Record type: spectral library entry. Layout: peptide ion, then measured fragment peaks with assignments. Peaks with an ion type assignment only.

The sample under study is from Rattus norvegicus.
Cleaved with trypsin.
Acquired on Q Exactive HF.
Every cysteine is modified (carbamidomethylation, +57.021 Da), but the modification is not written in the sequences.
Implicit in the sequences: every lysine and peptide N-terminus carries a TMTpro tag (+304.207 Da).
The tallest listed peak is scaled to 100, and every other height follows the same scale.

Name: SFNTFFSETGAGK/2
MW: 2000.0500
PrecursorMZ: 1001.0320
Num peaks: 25
120.081 16 imm F
305.215 19 cleaved tag
392.247 17 b1
451.320 20 y1
508.341 24 y2
539.315 9 b2
579.378 9 y3
636.400 19 y4
653.357 19 b3
737.448 21 y5
754.406 22 b4
866.491 9 y6
873.482 11 a5
901.474 26 b5
953.522 25 y7
1020.550 6 a6
1048.543 25 b6
1100.591 20 y8
1135.576 12 b7
1247.661 11 y9
1264.620 16 b8
1365.660 8 b9
1422.685 10 b10
1493.731 11 b11
2001.067 100 parent
How sure: 99%

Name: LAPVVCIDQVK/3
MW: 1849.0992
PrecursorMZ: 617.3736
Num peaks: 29
169.097 3 internal-AP
229.118 3 internal-ID
244.093 7 internal-DQ
246.127 15 internal-CI-CO
260.106 8 internal-VC
274.122 7 internal-CI
305.215 6 cleaved tag
357.177 3 internal-IDQ
389.149 11 internal-CID
390.304 4 a1
418.299 22 b1
451.320 80 y1
489.336 71 b2
550.389 34 y2
586.389 23 b3
657.462 13 a4
660.436 6 y3-H2O
661.421 16 y3-NH3
678.447 14 y3
685.457 100 b4
756.531 7 a5
776.447 4 y4-NH3
784.525 72 b5
793.474 30 y4
906.558 7 y5
916.561 5 a6
944.556 22 b6
1066.590 4 y6
1172.668 4 b8
How sure: 99%

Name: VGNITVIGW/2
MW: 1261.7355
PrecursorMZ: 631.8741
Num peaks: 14
159.092 23 imm W
205.097 33 y1
262.119 46 y2
305.215 19 cleaved tag
404.283 31 b1
461.304 13 b2
575.347 97 b3
660.437 12 a4
688.431 50 b4
771.468 90 b5-H2O
789.479 100 b5
860.553 11 a6
870.537 26 b6-H2O
888.547 37 b6
How sure: 99%